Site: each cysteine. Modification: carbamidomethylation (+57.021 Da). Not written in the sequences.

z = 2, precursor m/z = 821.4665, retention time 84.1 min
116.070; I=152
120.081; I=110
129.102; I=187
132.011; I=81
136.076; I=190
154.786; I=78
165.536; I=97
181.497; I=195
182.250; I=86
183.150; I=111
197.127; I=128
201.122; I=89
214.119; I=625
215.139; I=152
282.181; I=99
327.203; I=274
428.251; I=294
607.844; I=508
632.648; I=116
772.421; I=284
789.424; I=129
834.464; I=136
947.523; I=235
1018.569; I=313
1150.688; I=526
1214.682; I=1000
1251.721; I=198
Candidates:
#1 VNLTPVALM[+15.9949]EGVALAK - good, 90%
Modifications: oxidation on M9
Elemental formula: C73H128N18O22S
Calculated mass: 1640.9171 Da
Mass error: +0.8 ppm
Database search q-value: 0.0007
Peak annotations:
116.070; I=152 (?)
120.081; I=110 (?)
129.102; I=187 (y1-H2O)
132.011; I=81 (?)
136.076; I=190 (?)
154.786; I=78 (?)
165.536; I=97 (?)
181.497; I=195 (?)
182.250; I=86 (?)
183.150; I=111 (?)
197.127; I=128 (PV internal)
201.122; I=89 (y2-NH3)
214.119; I=625 (b2)
215.139; I=152 (LT internal)
282.181; I=99 (?)
327.203; I=274 (b3)
428.251; I=294 (b4)
607.844; I=508 (y12++)
632.648; I=116 (?)
772.421; I=284 (?)
789.424; I=129 (?)
834.464; I=136 (?)
947.523; I=235 (y9)
1018.569; I=313 (y10)
1150.688; I=526 (y12-CH4SO)
1214.682; I=1000 (y12)
1251.721; I=198 (?)

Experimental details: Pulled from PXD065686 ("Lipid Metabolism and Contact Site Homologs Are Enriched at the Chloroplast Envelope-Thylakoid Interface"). Organism: Lathyrus oleraceus. The sample: material: chloroplast membrane fraction; extract: sucrose gradient membrane fraction, in-gel tryptic digest. Proteolysis: trypsin. Acquisition instrument: Orbitrap Eclipse.